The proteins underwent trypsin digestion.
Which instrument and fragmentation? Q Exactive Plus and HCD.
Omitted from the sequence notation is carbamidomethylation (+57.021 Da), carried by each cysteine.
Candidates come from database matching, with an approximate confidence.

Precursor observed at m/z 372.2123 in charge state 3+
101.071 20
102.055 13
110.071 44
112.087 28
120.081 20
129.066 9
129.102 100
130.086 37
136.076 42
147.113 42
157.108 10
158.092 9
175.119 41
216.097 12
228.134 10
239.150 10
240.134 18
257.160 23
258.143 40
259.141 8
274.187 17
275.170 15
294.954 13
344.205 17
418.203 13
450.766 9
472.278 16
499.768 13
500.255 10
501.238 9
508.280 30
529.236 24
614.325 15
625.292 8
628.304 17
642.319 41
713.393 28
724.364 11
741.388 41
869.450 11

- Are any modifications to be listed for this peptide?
  No modification to report.

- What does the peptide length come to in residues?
  A total of 9 residues.

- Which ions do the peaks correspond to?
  {"147.11": "y1+ +K", "275.17": "y2+ +Q", "450.77": "y7++", "508.28": "y8++ +D", "628.30": "b5+", "741.39": "b6+ +L", "129.10": "y1-H2O+", "130.09": "y1-NH3+", "257.16": "y2-H2O+", "258.14": "y2-NH3+", "499.77": "y8-NH3++", "724.36": "b6-NH3+", "713.39": "a6+", "529.24": "int(DREQ)", "101.07": "imm(Q)", "102.06": "imm(E)", "112.09": "imm(R-NH3)"}

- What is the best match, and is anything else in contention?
  VDREQLVQK
Match probability: 0.99
Competing matches: -

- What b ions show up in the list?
  b5 and b6.

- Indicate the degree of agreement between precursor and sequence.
  The theoretical value, m/z 372.2120, yields a relative error of +0.8 ppm.

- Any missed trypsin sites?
  1 left uncut: after R3.